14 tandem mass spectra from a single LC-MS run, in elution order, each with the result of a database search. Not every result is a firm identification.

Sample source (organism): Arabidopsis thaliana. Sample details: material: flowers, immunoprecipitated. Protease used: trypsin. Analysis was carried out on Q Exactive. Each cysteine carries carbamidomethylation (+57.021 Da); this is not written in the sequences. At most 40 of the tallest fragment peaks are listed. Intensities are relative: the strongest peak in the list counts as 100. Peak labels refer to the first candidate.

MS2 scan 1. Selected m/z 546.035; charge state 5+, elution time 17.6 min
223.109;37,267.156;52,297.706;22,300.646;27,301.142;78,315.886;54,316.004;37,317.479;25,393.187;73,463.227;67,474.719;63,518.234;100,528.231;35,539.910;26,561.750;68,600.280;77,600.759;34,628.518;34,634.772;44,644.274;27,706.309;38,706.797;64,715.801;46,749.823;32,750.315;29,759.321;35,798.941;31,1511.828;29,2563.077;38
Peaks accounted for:
ion	m/z
y5	463.23
y6	600.28
y6^2+	300.65
y8^2+	393.19
y9^2+	474.72
y10^2+	518.23
y11^2+	561.75
b10^2+	528.23
b15^2+	715.80
b16^2+	759.32
y5-18^2+	223.11
b13-18^2+	634.77
b15-18^2+	706.80
b16-18^2+	750.32
Matches:
* SGQ(deam)SSRGEQHGSSSGSSSSYGQHGSGSR, 0.45
* SGQSSRGEQ(deam)HGSSSGSSSSYGQHGSGSR, 0.35

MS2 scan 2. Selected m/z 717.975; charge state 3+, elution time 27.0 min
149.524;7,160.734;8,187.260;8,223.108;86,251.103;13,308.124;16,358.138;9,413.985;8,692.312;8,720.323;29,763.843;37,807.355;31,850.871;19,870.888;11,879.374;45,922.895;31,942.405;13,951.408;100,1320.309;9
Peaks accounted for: -
Matches: not identified

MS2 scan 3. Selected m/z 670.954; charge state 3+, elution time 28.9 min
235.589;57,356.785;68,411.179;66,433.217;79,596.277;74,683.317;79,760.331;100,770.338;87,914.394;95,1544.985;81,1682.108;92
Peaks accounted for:
ion	m/z
y5	433.22
y6	596.28
y7	683.32
y8	770.34
y10	914.39
b10	760.33
Matches:
* GGRGSSSGGGYSSGSSSYGSGGR, 0.90
Modifications: none | Matched intensity: 59% | Cleavages seen: 6 of 22

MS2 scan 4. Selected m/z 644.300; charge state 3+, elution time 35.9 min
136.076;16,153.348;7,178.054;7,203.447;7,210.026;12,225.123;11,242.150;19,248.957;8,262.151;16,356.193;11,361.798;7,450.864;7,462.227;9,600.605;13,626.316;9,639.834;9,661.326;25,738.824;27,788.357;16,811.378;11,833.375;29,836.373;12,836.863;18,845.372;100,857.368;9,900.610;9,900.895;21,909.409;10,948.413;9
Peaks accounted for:
ion	m/z
y2	262.15
y4	462.23
y6	661.33
y8	833.38
y9	948.41
y13^2+	738.82
y14^2+	788.36
y15^2+	845.37
y16^2+	909.41
b2	242.15
b3	356.19
y15-18^2+	836.37
y15-17^2+	836.86
y16-17^2+	900.90
b2-17	225.12
Matches:
* LQNVERNEN(deam)GDAQAESR, 0.95
Modifications: deamidation on N9 | Matched intensity: 72% | Cleavages seen: 9 of 16

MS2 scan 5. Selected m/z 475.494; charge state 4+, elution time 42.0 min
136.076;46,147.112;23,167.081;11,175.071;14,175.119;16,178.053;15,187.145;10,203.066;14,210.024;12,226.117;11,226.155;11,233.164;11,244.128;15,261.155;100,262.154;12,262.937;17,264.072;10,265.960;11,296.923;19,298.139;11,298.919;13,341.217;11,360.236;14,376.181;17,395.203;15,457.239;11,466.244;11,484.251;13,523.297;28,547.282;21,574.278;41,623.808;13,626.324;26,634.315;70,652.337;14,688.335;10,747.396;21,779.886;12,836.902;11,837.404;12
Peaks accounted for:
ion	m/z
y1	147.11
y3	360.24
y4	523.30
y4^2+	262.15
y5	652.34
y11^2+	626.32
y14^2+	779.89
y15^2+	836.90
b2	226.16
b5	484.25
b11^2+	574.28
b12^2+	623.81
b13^2+	688.34
b5-18	466.24
imm Y	136.08
y15^2+ isotope	837.40
Matches:
* KPNSGYGGRTEVEYGRK selected as M+1, 0.99
Modifications: none | Matched intensity: 38% | Cleavages seen: 9 of 16

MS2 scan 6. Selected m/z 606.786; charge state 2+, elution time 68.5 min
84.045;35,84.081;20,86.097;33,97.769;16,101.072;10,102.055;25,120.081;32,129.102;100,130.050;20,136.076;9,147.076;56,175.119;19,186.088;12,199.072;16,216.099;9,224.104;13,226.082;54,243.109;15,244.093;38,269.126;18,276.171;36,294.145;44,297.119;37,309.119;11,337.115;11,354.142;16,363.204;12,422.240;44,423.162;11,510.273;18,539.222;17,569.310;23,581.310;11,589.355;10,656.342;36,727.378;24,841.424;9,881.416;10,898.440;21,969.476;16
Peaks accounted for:
ion	m/z
y1	147.08
y2	294.15
y3	422.24
y4	569.31
y5	656.34
y6	727.38
y7	841.42
y8	898.44
y9	969.48
b2	244.09
y1-17	130.05
y8-17	881.42
b2-18	226.08
b3-18	297.12
b4-18	354.14
b6-18	539.22
a1	102.06
a2	216.10
internal NA	186.09
internal NAG	243.11
internal FK	276.17
internal SFK	363.20
internal SFKF	510.27
imm E-18	84.05
imm K-17	84.08
imm Q	101.07
imm F	120.08
Matches:
* ENAGNASFKFQ, 0.99
Modifications: none | Matched intensity: 71% | Cleavages seen: 9 of 10

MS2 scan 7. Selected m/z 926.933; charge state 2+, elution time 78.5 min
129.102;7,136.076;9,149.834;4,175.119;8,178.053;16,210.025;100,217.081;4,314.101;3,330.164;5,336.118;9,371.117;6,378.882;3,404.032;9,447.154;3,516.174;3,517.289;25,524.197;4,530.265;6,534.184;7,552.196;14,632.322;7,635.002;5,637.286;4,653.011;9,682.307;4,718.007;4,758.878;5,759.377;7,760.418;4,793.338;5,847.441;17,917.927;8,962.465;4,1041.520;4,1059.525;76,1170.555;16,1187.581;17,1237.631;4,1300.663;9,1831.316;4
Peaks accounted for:
ion	m/z
y1	175.12
y4	517.29
y5	632.32
y6	760.42
y7	847.44
y8	962.47
y9	1059.53
y9^2+	530.27
y10	1187.58
y11	1300.66
y13^2+	758.88
b3	336.12
b5	552.20
b7	793.34
y9-18	1041.52
y10-17	1170.56
b5-18	534.18
a5	524.20
parent-17^2+	917.93
internal SE	217.08
imm Y	136.08
y13^2+ isotope	759.38
Matches:
* YGDSEIQPDSKDGWVR selected as M+1, 0.99
Modifications: none | Matched intensity: 58% | Cleavages seen: 10 of 15

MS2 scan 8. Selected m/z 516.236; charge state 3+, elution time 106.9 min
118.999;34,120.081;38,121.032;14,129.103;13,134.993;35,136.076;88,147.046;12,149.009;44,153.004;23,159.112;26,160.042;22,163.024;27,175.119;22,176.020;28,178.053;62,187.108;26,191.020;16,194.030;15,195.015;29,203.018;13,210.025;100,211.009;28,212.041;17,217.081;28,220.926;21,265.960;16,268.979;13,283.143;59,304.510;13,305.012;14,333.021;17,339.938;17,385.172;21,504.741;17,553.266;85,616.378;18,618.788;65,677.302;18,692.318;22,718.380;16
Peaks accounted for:
ion	m/z
y1	175.12
y10^2+	504.74
y11^2+	553.27
y12^2+	618.79
y13^2+	692.32
a2	283.14
imm F	120.08
imm Y	136.08
Matches:
* YFMPGLSPEDAAAR, carrying a sodium ion in place of a proton (+21.982 Da) at an undetermined site, 0.35

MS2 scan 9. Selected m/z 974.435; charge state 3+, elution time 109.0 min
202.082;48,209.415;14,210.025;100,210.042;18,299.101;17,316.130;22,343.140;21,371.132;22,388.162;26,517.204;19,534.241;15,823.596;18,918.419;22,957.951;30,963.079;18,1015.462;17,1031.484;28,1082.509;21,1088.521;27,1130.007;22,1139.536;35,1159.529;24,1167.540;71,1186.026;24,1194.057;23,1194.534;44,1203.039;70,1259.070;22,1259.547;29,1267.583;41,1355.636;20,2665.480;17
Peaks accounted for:
ion	m/z
y7	918.42
y8	1031.48
y9	1088.52
y16^2+	957.95
y20^2+	1167.54
y21^2+	1203.04
y22^2+	1267.58
b2	202.08
b3	388.16
b4	517.20
y19-18^2+	1130.01
y21-18^2+	1194.06
y21-17^2+	1194.53
y22-17^2+	1259.07
b3-17	371.13
internal WE	316.13
Matches:
* SNWEAGNTFTCSVLHEGLHNH(ox)HTEK, 0.15
* SNWEAGNTFTCSVLHEGLHNHH(ox)TEK, 0.15
* SNWEAGNTFTCSVLHEGLH(ox)NHHTEK, 0.10

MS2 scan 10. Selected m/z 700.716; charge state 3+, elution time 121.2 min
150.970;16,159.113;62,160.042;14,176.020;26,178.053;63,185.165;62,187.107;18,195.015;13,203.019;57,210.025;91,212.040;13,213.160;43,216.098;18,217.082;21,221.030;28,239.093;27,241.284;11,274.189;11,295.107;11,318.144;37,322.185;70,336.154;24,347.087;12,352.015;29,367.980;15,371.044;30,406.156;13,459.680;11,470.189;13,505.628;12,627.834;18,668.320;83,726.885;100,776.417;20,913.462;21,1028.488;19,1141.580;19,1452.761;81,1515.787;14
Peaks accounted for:
ion	m/z
y2	274.19
y7	913.46
y8	1028.49
y9	1141.58
y10^2+	627.83
y12	1452.76
y12^2+	726.89
y13^2+	776.42
b2	213.16
a2	185.17
internal TSF-18	318.14
internal TSF	336.15
Matches:
* LVTSFVPTLLDNKEMHVR selected as M+1, 0.90
Modifications: none | Matched intensity: 37% | Cleavages seen: 8 of 17

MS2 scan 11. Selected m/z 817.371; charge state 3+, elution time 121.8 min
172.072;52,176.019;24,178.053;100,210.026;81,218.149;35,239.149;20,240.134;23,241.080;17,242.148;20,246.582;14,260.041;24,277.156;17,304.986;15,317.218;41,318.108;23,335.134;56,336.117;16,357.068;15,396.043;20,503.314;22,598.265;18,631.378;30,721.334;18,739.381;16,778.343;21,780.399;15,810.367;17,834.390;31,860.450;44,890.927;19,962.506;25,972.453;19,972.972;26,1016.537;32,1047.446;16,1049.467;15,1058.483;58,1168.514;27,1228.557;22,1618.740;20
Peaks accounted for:
ion	m/z
y2	218.15
y3	317.22
y5	503.31
y6	631.38
y8	860.45
y10	1016.54
y15^2+	834.39
y16^2+	890.93
y17^2+	972.45
y19^2+	1058.48
y21^2+	1168.51
b2	172.07
b3	335.13
b9	1047.45
y19-18^2+	1049.47
b3-17	318.11
internal YL	277.16
internal YGD	336.12
Matches:
* NGYGDYLIEEEEGVNDQSVVAK with a sodium ion in place of a proton (+21.982 Da) (unlocalised), 0.90

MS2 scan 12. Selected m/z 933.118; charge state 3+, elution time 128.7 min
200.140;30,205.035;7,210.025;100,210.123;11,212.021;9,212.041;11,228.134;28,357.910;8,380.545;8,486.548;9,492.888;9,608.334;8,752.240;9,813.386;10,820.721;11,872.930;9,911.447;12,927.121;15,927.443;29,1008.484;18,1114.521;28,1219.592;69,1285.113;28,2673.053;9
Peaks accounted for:
ion	m/z
y17^2+	1008.48
y19^2+	1114.52
y21^2+	1219.59
y22^2+	1285.11
b2	228.13
b2-18	210.12
a2	200.14
Matches:
* QVMPLPDEDVFRFERENAGNASFK selected as M+1, 0.60

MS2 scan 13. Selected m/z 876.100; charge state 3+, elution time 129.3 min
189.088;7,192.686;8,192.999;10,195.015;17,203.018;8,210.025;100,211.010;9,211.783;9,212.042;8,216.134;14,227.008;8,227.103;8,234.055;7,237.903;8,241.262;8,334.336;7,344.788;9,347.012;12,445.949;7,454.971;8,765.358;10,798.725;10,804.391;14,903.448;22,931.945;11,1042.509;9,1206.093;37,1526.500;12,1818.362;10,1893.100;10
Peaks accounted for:
ion	m/z
y9	903.45
y14^2+	765.36
y20^2+	1042.51
y23^2+	1206.09
y23^3+	804.39
b2	216.13
Matches:
* SKPETGEVIGVFESLQPSDTDLGAK + a sodium ion in place of a proton (+21.982 Da) (site open), 0.40

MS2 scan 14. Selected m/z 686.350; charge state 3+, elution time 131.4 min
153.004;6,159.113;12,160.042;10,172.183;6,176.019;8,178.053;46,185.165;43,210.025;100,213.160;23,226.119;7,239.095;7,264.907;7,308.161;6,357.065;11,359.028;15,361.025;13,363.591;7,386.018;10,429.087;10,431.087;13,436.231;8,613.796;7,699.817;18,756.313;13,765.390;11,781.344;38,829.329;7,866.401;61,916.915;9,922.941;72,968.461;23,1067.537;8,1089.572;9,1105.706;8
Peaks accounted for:
ion	m/z
y3	436.23
y6	765.39
y9	1089.57
y10^2+	613.80
y12^2+	699.82
y13^2+	781.34
y15^2+	866.40
y16^2+	922.94
b2	213.16
b9	968.46
b10	1067.54
a2	185.17
internal PQ	226.12
Matches:
* IVIGLYGDDVPQTVENFR with a sodium ion in place of a proton (+21.982 Da) (unlocalised), 0.90